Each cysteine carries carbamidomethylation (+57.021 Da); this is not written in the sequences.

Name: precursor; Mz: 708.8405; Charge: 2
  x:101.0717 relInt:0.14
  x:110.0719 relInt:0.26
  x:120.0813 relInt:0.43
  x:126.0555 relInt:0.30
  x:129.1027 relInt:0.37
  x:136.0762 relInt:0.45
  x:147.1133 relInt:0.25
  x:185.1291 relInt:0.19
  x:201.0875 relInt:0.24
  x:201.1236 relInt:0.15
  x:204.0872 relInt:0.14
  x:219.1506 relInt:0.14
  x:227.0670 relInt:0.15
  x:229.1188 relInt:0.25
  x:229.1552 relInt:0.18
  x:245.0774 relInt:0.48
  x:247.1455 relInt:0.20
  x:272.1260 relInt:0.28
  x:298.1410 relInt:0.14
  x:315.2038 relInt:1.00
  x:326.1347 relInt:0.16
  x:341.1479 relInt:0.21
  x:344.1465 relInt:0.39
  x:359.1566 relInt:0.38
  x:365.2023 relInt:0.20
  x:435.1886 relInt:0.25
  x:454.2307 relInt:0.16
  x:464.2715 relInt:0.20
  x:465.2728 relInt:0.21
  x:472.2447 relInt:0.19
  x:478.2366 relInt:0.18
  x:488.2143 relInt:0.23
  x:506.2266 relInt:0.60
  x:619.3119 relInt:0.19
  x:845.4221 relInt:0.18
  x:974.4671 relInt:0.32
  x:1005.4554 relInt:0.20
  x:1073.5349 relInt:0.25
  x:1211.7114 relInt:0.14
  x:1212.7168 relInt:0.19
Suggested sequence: EDVVEDMQGVPAK (prob. 0.99)
Formula: C59H97N15O23S | Monoisotopic mass: 1415.6602 Da | Mass error: +4.4 ppm | Share of listed intensity explained: 36% | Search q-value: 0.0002 | Source protein: Death domain-containing protein (NEMVEDRAFT_v1g237924, A7RFT1) | Protein positions: 486-498 | Organism: Nematostella vectensis
Assigned peaks: 147.11 y1+ | 315.20 y3+ | 845.42 y8+ | 974.47 y9+ | 1073.53 y10+ | 245.08 b2+ | 344.15 b3+ | 129.10 y1-H2O+ | 201.12 y2-NH3+ | 227.07 b2-H2O+ | 326.13 b3-H2O+ | 101.07 Imm-Q

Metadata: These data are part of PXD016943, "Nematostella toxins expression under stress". Sample from Nematostella vectensis. Sample details: material: whole polyps (3 females pooled); strain: North Carolina population; treatment: control (20 °C, normal conditions). Digestion of the proteins employed trypsin. Instrument: Q Exactive (fragmentation by HCD).